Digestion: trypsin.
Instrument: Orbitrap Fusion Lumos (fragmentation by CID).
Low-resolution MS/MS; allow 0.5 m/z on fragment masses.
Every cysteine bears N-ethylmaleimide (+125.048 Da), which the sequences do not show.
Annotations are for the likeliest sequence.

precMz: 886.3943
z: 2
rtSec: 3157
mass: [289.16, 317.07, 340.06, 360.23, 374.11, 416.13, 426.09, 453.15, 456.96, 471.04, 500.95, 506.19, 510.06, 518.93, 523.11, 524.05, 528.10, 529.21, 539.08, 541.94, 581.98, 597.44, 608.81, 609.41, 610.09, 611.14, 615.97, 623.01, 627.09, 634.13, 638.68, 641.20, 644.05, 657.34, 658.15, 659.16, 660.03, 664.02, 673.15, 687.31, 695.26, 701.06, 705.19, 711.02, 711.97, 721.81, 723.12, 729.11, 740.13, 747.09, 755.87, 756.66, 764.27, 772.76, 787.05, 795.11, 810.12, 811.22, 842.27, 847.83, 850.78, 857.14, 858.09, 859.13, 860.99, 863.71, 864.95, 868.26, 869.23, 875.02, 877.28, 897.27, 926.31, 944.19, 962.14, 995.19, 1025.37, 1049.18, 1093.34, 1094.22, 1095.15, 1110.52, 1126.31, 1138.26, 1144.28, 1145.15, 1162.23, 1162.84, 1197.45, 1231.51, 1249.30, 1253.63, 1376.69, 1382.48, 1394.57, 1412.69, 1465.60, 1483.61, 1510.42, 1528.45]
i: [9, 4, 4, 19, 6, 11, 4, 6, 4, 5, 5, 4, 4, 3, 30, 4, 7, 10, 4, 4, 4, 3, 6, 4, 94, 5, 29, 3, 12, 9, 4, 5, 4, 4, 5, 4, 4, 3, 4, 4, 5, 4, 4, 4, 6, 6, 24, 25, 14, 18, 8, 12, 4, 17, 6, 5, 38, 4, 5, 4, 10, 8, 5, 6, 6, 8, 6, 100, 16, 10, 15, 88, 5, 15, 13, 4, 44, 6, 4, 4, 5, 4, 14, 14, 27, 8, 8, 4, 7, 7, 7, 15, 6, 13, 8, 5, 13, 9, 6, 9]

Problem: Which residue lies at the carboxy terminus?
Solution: It is arginine (R).

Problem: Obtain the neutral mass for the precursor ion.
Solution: Applying (m/z − 1.00728) × 2 yields 1770.774 Da.

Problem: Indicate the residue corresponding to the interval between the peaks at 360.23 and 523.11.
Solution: That is a gap of 162.88, so it matches tyrosine (Y) (residue mass 163.06).

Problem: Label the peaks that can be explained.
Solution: 289.16: y(3) +GGR, 360.23: y(4) +A, 523.11: y(5) +Y, 610.09: y(6) +S, 723.12: y(7) +I, 810.12: y(8) +S, 897.27: y(9) +S, 1025.37: y(10) +Q, 1138.26: y(11) +L, 1253.63: y(12) +D, 627.09: y(12) 2+, 1382.48: y(13) +E, 756.66: y(14) 2+ +E, 518.93: b(4), 634.13: b(5) +D, 747.09: b(6) +L, 875.02: b(7) +Q, 962.14: b(8) +S, 1049.18: b(9) +S, 1162.23: b(10) +I, 1249.30: b(11) +S, 1483.61: b(13) +YA, 705.19: y(7)-H2O, 500.95: b(4)-H2O, 615.97: b(5)-H2O, 729.11: b(6)-H2O, 857.14: b(7)-H2O, 944.19: b(8)-H2O, 1144.28: b(10)-H2O, 1465.60: b(13)-H2O, 877.28: precursor-H2O 2+, 524.05: y(5) isotope, 611.14: y(6) isotope, 811.22: y(8) isotope

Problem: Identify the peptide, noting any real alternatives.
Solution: EMEEDLQSSISYAGGR (confident)

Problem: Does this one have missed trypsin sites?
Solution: No missed cleavages.

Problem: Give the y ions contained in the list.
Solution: y3, y4, y5, y6, y7, y8, y9, y10, y11, y12, y13 and y14.

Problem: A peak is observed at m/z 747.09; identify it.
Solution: At m/z 747.09: b(6), corresponding to the first 6 residues (EMEEDL), charge 1+.

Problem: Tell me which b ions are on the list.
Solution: b4, b5, b6, b7, b8, b9, b10, b11 and b13.